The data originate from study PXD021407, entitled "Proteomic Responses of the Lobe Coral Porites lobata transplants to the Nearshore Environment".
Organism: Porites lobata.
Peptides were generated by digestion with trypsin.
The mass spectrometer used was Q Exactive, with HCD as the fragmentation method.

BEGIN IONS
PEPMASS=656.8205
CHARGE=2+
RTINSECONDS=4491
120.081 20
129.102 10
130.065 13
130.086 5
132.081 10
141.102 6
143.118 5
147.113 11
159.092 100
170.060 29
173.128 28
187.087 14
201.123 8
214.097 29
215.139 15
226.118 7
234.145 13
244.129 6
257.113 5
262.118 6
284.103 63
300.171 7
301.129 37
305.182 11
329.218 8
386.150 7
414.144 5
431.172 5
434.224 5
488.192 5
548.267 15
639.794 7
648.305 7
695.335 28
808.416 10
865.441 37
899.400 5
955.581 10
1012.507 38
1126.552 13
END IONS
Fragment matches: y1 +K at 147.113; y2 +S at 234.145; y3 +A at 305.182; y4 +E at 434.224; y5 +N at 548.267; y6 +F at 695.335; y7 +L at 808.416; y8 +G at 865.441; y9 +F at 1012.507; y10 +N at 1126.552; b2 +WN at 301.129; y1-H2O at 129.102; y1-NH3 at 130.086; b2-NH3 at 284.103; b3-NH3 at 431.172; b4-NH3 at 488.192; precursor-NH3²⁺ at 648.305; internal NF at 262.118; Imm-F at 120.081; Imm-W at 159.092
Hits:
  WNFGLFNEASK	firm, 99%
Monoisotopic mass: 1311.6248 Da; Precursor mass error: +1.3 ppm; Share of listed intensity explained: 66%; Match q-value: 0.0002; Taxon: Porites lobata; Measured neutral mass: 1311.626 Da